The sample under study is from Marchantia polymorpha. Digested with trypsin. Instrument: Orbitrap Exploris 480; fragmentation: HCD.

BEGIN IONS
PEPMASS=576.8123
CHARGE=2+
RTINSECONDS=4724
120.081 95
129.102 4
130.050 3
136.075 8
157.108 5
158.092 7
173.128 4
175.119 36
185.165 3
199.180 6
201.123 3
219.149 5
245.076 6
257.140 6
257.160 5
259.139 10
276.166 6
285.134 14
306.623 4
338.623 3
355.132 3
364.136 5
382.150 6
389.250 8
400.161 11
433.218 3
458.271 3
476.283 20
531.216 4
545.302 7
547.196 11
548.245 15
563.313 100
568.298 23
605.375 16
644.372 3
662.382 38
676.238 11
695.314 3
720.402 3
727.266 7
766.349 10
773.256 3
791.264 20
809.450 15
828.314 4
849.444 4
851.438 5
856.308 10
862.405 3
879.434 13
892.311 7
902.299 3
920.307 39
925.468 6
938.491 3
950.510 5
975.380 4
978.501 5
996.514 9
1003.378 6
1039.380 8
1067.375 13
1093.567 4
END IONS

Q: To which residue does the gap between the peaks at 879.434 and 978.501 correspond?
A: The gap comes to 99.067. The residue that fits is valine (V), residue mass 99.068.

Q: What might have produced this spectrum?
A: RFEDFALVR
ID confidence: very strong, 99%

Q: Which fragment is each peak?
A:
mz,ion
175.12,y1
605.38,y5
720.40,y6
849.44,y7
996.51,y8
433.22,b3
548.25,b4
695.31,b5
766.35,b6
879.43,b7
978.50,b8
157.11,y1-H2O
158.09,y1-NH3
257.16,y2-NH3
531.22,b4-NH3
862.41,b7-NH3
851.44,a7
950.51,a8
568.30,parent-NH3++
120.08,imm(F)
Apparently also in the isolation window: HFDM[Oxidation]EDEFVSSITR, 3+, precursor 576.92. Ions: y2 276.17, b2 285.13, y3 389.25, b3 400.16, y4 476.28, b4 547.20, y5 563.31, y6 662.38, b5 676.24, b6 791.26, y7 809.45, b7 920.31, y8 938.49, b8 1067.38